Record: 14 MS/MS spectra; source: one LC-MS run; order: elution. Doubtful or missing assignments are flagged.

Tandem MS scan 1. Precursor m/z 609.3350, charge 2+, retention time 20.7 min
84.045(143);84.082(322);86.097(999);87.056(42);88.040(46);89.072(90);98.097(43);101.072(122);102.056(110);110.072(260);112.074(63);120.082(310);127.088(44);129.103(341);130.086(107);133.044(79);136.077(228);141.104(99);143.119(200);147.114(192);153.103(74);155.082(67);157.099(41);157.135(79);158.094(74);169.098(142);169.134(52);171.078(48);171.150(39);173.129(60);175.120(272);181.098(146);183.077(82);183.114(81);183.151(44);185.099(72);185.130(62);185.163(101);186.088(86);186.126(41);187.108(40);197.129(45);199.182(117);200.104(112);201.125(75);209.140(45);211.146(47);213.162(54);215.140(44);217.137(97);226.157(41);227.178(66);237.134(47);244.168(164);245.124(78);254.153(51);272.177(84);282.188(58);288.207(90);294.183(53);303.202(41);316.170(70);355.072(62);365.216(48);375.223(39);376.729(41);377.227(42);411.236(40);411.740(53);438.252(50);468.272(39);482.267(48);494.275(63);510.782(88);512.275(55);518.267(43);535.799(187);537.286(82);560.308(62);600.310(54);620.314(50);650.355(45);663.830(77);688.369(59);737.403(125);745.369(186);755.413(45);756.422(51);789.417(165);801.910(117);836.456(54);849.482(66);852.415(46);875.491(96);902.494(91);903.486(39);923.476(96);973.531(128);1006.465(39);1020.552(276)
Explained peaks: 147.114 [y1 +K], 303.202 [y2 +K(fo)], 560.308 [y4 +EQ], 688.369 [y5 +Q], 789.417 [y6 +T], 902.494 [y7 +L], 973.531 [y8 +A], 535.799 [y9++ +P], 245.124 [b2 +FP], 316.170 [b3 +A], 129.103 [y1-H2O], 130.086 [y1-NH3], 411.236 [b4-H2O], 217.137 [a2], 84.045 [imm(E-H2O)], 84.082 [imm(K-NH3)], 86.097 [imm(L/I)], 101.072 [imm(Q)], 102.056 [imm(E)], 120.082 [imm(F)]
Best hit: FPALTQEQK(fo)K
Confidence in the match: 0.90
Formula: C55H88N14O17
Calculated mass: 1216.6452 Da
Error: +8.4 ppm
Matched intensity: 37%
Taxon: Homo sapiens
Measured neutral mass: 1216.655 Da
Order taken from the database: E7-Q8

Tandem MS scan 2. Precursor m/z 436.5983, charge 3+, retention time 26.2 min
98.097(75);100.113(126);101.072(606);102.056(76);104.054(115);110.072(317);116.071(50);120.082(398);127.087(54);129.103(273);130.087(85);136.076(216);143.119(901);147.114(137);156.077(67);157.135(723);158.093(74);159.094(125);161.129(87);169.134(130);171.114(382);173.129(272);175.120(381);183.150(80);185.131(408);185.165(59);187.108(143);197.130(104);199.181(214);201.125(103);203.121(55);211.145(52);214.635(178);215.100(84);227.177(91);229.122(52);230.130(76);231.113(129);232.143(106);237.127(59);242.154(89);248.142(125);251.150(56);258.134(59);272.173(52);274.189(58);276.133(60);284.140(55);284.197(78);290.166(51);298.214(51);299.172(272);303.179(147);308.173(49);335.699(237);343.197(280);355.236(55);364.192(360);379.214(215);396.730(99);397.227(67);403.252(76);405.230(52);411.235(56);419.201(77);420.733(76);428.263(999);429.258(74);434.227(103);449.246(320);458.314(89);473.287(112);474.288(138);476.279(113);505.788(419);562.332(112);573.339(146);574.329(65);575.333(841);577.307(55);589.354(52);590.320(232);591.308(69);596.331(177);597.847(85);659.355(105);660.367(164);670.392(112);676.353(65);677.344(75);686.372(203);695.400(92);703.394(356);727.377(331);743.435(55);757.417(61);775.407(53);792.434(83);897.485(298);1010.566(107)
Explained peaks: 147.114 [y1 +K], 476.279 [y4 +E(me)VS], 590.320 [y5 +N], 727.377 [y6 +H], 364.192 [y6++], 420.733 [y7++ +I], 897.485 [y8 +G], 449.246 [y8++], 1010.566 [y9 +L], 505.788 [y9++], 562.332 [y10++ +I], 597.847 [y11++ +A], 185.131 [b2 +LA], 298.214 [b3 +I], 129.103 [y1-H2O], 130.087 [y1-NH3], 230.130 [y4-NH3++], 157.135 [a2], 284.197 [internal ILG], 308.173 [internal GIH], 355.236 [internal AILG], 110.072 [imm(H)]
Best hit: LAILGIHNE(me)VSK
Confidence in the match: 0.85
Formula: C59H102N16O17
Calculated mass: 1306.7609 Da
Error: +9.3 ppm
Matched intensity: 28%
Taxon: Homo sapiens
Measured neutral mass: 1306.773 Da
Order taken from the database: E9-S11

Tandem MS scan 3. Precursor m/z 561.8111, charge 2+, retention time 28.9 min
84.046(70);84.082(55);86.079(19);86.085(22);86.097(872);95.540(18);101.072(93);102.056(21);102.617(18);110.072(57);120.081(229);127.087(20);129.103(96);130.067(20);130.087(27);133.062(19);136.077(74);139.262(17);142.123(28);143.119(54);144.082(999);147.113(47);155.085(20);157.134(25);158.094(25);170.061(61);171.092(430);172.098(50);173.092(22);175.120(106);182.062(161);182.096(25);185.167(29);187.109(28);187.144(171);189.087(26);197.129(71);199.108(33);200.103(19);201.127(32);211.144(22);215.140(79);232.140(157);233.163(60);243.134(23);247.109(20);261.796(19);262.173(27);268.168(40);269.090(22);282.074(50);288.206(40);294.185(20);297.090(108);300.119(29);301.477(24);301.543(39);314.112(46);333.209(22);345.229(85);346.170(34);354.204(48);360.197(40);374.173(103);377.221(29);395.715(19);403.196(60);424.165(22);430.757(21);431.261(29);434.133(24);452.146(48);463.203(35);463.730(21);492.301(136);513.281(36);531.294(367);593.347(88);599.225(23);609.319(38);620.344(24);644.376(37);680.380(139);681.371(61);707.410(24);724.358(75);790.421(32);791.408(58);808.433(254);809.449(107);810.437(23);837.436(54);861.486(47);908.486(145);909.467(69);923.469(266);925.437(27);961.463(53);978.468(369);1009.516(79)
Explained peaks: no ion series assigned
Best hit: not identified
Measured neutral mass: 1121.608 Da

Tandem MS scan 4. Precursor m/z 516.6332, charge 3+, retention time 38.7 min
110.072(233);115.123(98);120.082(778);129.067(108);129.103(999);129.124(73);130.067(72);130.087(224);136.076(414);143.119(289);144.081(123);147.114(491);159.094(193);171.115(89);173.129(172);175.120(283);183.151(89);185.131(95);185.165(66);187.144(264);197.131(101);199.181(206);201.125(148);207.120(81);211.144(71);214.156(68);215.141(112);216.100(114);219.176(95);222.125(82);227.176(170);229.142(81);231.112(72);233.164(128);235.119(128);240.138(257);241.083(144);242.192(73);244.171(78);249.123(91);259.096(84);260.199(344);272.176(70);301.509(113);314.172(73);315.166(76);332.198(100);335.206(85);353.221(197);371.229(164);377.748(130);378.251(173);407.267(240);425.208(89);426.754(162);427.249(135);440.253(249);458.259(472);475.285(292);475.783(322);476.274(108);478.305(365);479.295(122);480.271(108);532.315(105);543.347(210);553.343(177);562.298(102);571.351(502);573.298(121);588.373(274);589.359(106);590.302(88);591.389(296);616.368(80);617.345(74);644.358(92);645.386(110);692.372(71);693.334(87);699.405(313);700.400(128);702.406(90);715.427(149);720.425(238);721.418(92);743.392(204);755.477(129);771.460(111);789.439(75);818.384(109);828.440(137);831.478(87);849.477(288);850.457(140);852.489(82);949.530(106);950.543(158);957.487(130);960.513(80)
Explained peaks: 147.114 [y1 +K], 260.199 [y2 +L], 407.267 [y3 +F], 478.305 [y4 +A], 591.389 [y5 +I], 720.425 [y6 +E], 849.477 [y7 +E], 371.229 [b3 +K(me)VE], 458.259 [b4 +S], 571.351 [b5 +L], 699.405 [b6 +Q], 828.440 [b7 +E], 957.487 [b8 +E], 129.103 [y1-H2O], 130.087 [y1-NH3], 702.406 [y6-H2O], 960.513 [y8-NH3], 480.271 [y8-H2O++], 353.221 [b3-H2O], 440.253 [b4-H2O], 553.343 [b5-H2O], 562.298 [b10-H2O++], 692.372 [b12-H2O++], 115.123 [a1], 314.172 [internal EIA], 332.198 [internal IAF], 120.082 [imm(F)]
Best hit: K(me)VESLQEEIAFLK
Confidence in the match: 0.70
Alternatives: KVE(me)SLQEEIAFLK (confidence 0.20)
Taxon: Homo sapiens
Measured neutral mass: 1546.878 Da

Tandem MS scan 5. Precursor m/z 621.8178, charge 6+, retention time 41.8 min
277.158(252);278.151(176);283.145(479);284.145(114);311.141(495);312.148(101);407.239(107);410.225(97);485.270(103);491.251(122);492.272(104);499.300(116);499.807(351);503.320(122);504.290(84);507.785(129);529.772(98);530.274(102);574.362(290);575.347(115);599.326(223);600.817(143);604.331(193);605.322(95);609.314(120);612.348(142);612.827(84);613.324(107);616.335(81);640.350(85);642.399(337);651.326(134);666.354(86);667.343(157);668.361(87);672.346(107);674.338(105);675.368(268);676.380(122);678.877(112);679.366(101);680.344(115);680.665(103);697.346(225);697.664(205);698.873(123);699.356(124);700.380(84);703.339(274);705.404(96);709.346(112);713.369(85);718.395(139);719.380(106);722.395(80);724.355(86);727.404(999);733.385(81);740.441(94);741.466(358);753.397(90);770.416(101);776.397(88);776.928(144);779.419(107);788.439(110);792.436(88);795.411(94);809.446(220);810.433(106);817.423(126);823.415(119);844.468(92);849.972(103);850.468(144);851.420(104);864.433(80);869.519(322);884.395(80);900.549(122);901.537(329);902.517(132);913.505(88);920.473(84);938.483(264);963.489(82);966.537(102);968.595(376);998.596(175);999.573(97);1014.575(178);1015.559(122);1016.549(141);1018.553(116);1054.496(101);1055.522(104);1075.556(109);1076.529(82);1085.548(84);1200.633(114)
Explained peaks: 503.320 [y5], 574.362 [y6 +A], 407.239 [b4], 504.290 [b5 +P], 864.433 [b8 +LSC(cam)], 529.772 [b9++ +H(cam)], 651.326 [b11++ +GW], 530.274 [b9++ isotope]
Best hit: LGVHPLSC(cam)H(cam)GWVLGEHGDSSVPVWSGMNVAGVSLK
Confidence in the match: 0.15
Alternatives: LGVHPLSC(cam)HGWVLGEH(cam)GDSSVPVWSGMNVAGVSLK (confidence 0.15)
Measured neutral mass: 3724.863 Da

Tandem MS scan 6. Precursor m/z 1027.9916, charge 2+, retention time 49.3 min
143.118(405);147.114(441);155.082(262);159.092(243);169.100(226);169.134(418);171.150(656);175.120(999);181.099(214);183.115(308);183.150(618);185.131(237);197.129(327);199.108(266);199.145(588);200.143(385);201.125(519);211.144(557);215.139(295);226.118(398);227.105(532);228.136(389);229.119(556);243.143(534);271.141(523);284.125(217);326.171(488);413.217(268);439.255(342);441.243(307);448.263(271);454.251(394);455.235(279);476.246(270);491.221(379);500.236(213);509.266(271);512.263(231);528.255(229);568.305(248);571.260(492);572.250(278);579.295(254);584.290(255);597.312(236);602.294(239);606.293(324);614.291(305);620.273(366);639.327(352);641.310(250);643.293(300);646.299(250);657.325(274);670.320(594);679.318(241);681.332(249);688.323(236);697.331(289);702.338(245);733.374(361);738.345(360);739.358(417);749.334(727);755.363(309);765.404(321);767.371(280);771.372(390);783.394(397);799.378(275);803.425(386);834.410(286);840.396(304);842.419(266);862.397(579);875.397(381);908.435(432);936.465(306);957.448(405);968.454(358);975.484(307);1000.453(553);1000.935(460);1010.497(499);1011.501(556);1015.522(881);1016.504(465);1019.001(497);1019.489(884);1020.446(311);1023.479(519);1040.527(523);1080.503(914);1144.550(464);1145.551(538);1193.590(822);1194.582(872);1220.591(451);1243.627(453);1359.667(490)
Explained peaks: no ion series assigned
Best hit: no confident match
Measured neutral mass: 2053.969 Da

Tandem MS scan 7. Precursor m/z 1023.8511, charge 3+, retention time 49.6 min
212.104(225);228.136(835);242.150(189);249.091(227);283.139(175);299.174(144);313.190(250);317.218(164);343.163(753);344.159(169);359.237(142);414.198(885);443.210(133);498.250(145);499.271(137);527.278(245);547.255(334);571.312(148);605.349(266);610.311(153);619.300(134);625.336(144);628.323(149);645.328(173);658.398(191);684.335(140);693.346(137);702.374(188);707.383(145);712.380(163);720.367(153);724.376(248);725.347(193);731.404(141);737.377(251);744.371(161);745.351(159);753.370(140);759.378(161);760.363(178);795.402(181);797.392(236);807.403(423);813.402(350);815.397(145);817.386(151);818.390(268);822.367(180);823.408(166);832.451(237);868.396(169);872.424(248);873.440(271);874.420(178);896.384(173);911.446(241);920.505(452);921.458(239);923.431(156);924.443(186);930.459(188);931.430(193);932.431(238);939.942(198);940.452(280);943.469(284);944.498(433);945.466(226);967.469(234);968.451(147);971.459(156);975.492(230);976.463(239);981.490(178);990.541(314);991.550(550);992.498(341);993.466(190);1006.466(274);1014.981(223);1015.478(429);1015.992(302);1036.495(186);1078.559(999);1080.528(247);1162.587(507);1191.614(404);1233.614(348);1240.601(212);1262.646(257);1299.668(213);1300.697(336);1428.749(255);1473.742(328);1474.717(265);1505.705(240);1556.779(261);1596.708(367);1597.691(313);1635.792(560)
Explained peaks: 605.349 [y5], 720.367 [y6 +D], 807.403 [y7 +S], 920.505 [y8 +L], 991.550 [y9 +A], 1078.559 [y10 +S], 737.377 [y14++], 975.492 [y18++], 228.136 [b2 +(cam)-VA], 343.163 [b3 +D], 414.198 [b4 +A], 527.278 [b5 +L], 628.323 [b6 +T], 813.402 [b8 +NA], 725.347 [b14++], 1596.708 [b15 +M(ox)], 939.942 [b18++ +PNA], 702.374 [y6-H2O], 943.469 [y18-CH4SO++], 610.311 [b6-H2O], 724.376 [b7-H2O], 795.402 [b8-H2O], 931.430 [b18-NH3++], 242.150 [internal AVA], 283.139 [internal PNA], 940.452 [b18++ isotope]
Best hit: (cam)-VADALTNAVAHVDDM(ox)PNALSALSDLHAHK
Confidence in the match: 0.70
Alternatives: (cam)-VADALTNAVAHVDDMP(ox)NALSALSDLHAHK (confidence 0.05)
Measured neutral mass: 3068.531 Da

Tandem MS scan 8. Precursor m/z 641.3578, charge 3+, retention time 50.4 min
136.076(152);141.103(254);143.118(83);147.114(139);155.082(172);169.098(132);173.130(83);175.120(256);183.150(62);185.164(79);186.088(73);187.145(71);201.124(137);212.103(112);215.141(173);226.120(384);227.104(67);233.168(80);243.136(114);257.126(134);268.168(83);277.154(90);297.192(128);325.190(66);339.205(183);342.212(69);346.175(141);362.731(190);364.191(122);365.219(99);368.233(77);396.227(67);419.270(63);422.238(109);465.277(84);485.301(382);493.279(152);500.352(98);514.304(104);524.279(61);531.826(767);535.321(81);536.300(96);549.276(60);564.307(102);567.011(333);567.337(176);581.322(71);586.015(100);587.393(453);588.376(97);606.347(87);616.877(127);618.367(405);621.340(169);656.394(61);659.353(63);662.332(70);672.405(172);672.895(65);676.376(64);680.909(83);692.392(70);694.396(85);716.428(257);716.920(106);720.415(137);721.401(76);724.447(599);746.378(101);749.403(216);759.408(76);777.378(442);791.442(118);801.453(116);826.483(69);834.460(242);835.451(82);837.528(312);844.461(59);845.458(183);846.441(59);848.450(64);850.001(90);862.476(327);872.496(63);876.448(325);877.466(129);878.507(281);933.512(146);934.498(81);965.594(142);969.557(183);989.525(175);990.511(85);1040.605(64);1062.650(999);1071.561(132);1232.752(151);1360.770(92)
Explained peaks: 147.114 [y1 +K], 365.219 [y3 +AF], 535.321 [y5 +GI], 268.168 [y5++], 720.415 [y7 +NA], 834.460 [y8 +N], 933.512 [y9 +V], 549.276 [b5], 777.378 [b7 +LD], 876.448 [b8 +V], 989.525 [b9 +L], 277.154 [y2-NH3], 1071.561 [b10-NH3], 848.450 [a8], 136.076 [imm(Y)]
Best hit: K(me)EYGGLDVLVNNAGIAFK
Confidence in the match: 0.35
Measured neutral mass: 1921.052 Da

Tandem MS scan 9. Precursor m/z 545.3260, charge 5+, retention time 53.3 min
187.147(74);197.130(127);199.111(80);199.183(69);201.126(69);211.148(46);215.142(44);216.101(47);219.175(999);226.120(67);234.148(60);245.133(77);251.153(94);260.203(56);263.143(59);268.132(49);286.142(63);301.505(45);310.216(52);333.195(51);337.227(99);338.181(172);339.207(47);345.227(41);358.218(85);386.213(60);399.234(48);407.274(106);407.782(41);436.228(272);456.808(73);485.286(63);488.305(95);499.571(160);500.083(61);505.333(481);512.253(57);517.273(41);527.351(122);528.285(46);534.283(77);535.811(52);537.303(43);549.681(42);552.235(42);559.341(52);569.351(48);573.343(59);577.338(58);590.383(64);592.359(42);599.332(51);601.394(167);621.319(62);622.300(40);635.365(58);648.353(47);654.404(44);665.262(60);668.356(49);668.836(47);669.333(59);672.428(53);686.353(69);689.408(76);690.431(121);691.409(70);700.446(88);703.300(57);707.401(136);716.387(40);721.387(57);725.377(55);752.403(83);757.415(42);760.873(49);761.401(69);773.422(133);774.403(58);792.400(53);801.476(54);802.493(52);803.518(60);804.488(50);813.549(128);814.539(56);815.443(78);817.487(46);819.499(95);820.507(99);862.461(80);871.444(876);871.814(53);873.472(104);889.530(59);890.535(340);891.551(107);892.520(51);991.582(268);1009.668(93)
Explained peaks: 488.305 [y4], 601.394 [y5 +L], 700.446 [y6 +V], 813.549 [y7 +L], 407.274 [y7++], 456.808 [y8++ +V], 1009.668 [y9 +P], 505.333 [y9++], 337.227 [y9+++], 590.383 [y11++ +GI], 654.404 [y12++ +Q], 534.283 [b14+++], 792.400 [b14-NH3++], 216.101 [a2]
Best hit: NELHNLLDKPQLQGIPVLVLGNK(me)R
Confidence in the match: 0.35
Measured neutral mass: 2721.594 Da

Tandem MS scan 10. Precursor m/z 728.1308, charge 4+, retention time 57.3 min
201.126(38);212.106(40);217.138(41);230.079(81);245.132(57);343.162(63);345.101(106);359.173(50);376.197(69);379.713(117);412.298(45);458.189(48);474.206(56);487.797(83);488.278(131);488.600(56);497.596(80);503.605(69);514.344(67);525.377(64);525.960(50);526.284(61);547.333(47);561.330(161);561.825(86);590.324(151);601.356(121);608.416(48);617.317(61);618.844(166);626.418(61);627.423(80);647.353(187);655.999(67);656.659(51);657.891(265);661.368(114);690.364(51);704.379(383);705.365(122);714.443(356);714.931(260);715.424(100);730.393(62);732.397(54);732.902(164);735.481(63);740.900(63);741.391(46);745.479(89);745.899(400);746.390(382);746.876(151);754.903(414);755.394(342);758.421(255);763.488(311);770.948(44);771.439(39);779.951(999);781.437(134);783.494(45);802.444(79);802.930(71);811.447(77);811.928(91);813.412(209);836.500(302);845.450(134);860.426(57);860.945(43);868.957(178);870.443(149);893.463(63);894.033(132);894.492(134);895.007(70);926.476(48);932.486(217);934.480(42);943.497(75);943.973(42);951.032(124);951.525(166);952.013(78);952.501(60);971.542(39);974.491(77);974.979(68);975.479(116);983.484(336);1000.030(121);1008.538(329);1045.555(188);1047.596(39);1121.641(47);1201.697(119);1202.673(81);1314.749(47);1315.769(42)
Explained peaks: no ion series assigned
Best hit: no peptide assigned
Measured neutral mass: 2908.494 Da

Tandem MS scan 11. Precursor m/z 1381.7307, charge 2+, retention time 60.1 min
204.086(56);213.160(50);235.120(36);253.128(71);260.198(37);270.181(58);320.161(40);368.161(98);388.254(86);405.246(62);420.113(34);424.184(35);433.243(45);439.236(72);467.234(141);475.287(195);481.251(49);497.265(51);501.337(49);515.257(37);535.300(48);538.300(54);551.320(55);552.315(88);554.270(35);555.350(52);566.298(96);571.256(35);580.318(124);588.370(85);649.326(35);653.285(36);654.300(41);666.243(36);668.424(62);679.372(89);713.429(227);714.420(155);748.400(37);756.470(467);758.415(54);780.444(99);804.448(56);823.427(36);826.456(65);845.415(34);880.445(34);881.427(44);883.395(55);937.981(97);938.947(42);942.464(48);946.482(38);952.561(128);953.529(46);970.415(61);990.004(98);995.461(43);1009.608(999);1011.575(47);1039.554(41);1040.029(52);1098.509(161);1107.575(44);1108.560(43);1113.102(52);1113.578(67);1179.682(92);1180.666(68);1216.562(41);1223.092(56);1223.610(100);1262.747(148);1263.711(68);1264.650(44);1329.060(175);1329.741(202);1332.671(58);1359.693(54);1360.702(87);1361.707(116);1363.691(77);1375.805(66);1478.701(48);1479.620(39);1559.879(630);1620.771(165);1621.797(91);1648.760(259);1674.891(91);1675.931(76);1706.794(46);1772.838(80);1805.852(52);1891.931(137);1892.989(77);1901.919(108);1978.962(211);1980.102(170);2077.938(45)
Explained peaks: no ion series assigned
Best hit: no peptide assigned
Measured neutral mass: 2761.447 Da

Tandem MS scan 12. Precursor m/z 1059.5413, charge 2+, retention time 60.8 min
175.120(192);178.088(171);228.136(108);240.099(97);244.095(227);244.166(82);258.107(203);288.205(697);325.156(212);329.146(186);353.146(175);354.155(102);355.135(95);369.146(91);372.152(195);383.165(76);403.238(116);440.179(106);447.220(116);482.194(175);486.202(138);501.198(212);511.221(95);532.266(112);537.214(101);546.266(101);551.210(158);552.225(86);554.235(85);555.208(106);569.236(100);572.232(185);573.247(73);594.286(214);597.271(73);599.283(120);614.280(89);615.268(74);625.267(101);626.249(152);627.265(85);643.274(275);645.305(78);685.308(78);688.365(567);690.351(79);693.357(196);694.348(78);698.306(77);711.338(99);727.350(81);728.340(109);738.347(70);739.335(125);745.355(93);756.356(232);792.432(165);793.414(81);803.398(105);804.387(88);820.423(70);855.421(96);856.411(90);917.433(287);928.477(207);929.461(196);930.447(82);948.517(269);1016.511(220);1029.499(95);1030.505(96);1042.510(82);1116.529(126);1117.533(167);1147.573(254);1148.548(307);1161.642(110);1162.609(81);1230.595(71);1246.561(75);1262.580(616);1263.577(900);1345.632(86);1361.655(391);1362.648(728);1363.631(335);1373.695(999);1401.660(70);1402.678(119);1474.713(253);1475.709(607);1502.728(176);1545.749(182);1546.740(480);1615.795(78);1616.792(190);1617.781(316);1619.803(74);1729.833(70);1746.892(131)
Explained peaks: no ion series assigned
Best hit: unassigned
Measured neutral mass: 2117.068 Da

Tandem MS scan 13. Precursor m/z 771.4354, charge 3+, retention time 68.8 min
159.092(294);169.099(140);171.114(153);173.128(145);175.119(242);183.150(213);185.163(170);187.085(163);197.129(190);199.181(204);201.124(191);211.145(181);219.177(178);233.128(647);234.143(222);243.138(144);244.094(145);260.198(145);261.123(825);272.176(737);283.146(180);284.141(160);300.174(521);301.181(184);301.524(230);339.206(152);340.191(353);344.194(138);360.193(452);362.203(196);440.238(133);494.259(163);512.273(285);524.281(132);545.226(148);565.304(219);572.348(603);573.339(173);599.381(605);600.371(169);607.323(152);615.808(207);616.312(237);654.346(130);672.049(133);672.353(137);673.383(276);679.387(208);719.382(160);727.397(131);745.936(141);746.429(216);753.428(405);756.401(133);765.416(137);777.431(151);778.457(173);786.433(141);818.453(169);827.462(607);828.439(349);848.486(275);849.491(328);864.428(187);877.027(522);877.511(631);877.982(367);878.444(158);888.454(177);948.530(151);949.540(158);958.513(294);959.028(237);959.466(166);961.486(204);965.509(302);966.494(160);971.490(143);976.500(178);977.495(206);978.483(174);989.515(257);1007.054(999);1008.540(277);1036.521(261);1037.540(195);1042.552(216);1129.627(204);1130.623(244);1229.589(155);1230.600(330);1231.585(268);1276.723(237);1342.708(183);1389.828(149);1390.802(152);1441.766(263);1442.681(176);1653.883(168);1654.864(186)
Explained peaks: 234.143 [y2 +SK], 362.203 [y3 +Q], 572.348 [y5 +PI], 673.383 [y6 +T], 1276.723 [y11], 1389.828 [y12 +L], 745.936 [y13++ +T], 827.462 [y14++ +Y], 958.513 [y16++ +YV], 1007.054 [y17++ +P], 300.174 [b2 +IW], 344.194 [y3-H2O], 818.453 [y14-H2O++], 949.540 [y16-H2O++], 272.176 [a2], 765.416 [precursor-H2O+++], 360.193 [internal PYV], 159.092 [imm(W)]
Best hit: IWPYVYTLFSNK(me)ITPIQSK
Confidence in the match: 0.85
Formula: C113H170N24O28
Calculated mass: 2311.2616 Da
Error: +9.8 ppm
Matched intensity: 25%
Taxon: Homo sapiens
Measured neutral mass: 2311.284 Da
Order taken from the database: I1-W2, Y4-V5, F9-I13, P15-I16, S18-K19

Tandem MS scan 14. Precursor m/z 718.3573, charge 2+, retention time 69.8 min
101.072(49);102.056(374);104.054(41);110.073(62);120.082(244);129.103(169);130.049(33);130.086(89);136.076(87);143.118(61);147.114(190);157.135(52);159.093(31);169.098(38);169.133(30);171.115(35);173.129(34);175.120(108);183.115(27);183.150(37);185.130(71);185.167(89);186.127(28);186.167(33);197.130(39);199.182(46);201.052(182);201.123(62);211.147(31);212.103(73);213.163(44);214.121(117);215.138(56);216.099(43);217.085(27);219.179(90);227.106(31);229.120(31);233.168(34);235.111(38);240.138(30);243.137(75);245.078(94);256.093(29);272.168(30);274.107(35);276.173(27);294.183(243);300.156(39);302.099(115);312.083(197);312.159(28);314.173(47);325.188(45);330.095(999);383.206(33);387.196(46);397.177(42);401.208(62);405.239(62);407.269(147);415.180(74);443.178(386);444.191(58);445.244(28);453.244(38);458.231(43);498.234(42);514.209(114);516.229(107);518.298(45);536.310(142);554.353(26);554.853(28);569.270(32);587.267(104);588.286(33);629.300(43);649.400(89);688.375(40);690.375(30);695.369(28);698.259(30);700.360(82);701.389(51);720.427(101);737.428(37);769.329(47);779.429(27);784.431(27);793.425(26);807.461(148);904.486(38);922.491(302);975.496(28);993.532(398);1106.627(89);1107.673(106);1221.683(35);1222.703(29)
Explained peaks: 147.114 [y1 +K], 294.183 [y2 +F], 407.269 [y3 +I], 536.310 [y4 +E], 649.400 [y5 +L], 720.427 [y6 +A], 807.461 [y7 +S], 922.491 [y8 +D], 993.532 [y9 +A], 1106.627 [y10 +L], 201.052 [b2 +(fo)-GD], 330.095 [b3 +E], 443.178 [b4 +L], 514.209 [b5 +A], 129.103 [y1-H2O], 130.086 [y1-NH3], 276.173 [y2-H2O], 518.298 [y4-H2O], 904.486 [y8-H2O], 312.083 [b3-H2O], 698.259 [b7-H2O], 302.099 [a3], 157.135 [internal LA-CO], 185.130 [internal LA], 217.085 [internal DE-CO], 243.137 [internal EL], 245.078 [internal DE], 256.093 [internal ADS-H2O], 274.107 [internal ADS], 300.156 [internal LAD], 314.173 [internal ELA], 401.208 [internal SALE], 102.056 [imm(E)], 120.082 [imm(F)]
Best hit: (fo)-GDELADSALEIFK
Confidence in the match: 0.90
Formula: C63H98N14O24
Calculated mass: 1434.6878 Da
Error: +8.5 ppm
Matched intensity: 63%
Taxon: Homo sapiens
Measured neutral mass: 1434.700 Da
Order taken from the database: G1-D2

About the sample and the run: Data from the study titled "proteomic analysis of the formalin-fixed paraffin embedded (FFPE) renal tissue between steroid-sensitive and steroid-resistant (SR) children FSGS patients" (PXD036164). The sample originates from Homo sapiens. Experimental condition: material: kidney biopsy, formalin-fixed paraffin-embedded; clinical group: focal segmental glomerulosclerosis (children). The protein sample was treated with trypsin for digestion. Instrument: Q Exactive HF; fragmentation: HCD.